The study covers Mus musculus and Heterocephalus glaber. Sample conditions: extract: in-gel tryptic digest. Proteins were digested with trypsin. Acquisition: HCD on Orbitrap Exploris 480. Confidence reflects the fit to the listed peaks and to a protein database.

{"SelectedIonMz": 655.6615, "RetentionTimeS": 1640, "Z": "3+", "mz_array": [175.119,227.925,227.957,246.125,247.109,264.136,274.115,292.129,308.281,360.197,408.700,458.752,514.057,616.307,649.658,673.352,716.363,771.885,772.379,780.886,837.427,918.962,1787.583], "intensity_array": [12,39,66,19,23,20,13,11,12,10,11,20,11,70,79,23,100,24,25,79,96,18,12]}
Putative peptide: QYLESLGEEQRKEAER - 90%
Modifications: none
Formula: C82H133N25O31
Calculated monoisotopic mass: 1963.9599 Da
Error: +1.4 ppm
Matched intensity: 71%
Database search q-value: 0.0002
Observed mass: 1963.963 Da
Order not fixed by the main ion series: S5-L6, G7-E9, Q10-E15
Peak labels:
175.119 → y1
458.752 → y7^2
616.307 → y10^2
716.363 → y12^2
780.886 → y13^2
837.427 → y14^2
918.962 → y15^2
292.129 → b2
771.885 → y13-18^2
772.379 → y13-17^2
274.115 → b2-18
264.136 → a2
649.658 → precursor-18^3